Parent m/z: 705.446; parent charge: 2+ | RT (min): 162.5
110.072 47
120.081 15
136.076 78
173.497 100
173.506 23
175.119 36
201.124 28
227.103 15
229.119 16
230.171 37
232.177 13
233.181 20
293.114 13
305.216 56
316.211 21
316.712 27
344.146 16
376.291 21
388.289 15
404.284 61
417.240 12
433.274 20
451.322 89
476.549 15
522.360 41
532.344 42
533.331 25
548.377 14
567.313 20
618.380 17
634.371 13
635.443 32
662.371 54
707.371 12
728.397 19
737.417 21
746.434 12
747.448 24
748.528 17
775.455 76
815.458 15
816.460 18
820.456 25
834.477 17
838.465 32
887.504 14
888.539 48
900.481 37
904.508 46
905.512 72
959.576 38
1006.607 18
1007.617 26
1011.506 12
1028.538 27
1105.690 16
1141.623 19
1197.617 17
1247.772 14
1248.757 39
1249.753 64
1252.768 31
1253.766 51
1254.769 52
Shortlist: {"(tmtpro)-VEEILAK(tmtpro)": 0.80, "(tmtpro)-VEELLAK(tmtpro)": 0.20}
Leucine and isoleucine cannot be told apart here.
Fragment assignments, assuming the first:
m/z 305.22: cleaved tag
m/z 376.29: a1
m/z 404.28: b1
m/z 451.32: y1
m/z 522.36: y2
m/z 533.33: b2
m/z 634.37: a3
m/z 635.44: y3
m/z 662.37: b3
m/z 748.53: y4
m/z 775.46: b4
m/z 888.54: b5
m/z 959.58: b6
m/z 1006.61: y6

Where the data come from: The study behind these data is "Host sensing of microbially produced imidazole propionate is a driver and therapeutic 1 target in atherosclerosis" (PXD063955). The origin of the sample is Mus musculus. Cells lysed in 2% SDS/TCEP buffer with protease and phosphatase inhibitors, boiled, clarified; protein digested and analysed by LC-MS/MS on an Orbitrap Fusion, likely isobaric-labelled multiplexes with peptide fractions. Proteins were proteolysed with trypsin. MS2 spectra: HCD, acquired on Orbitrap Fusion.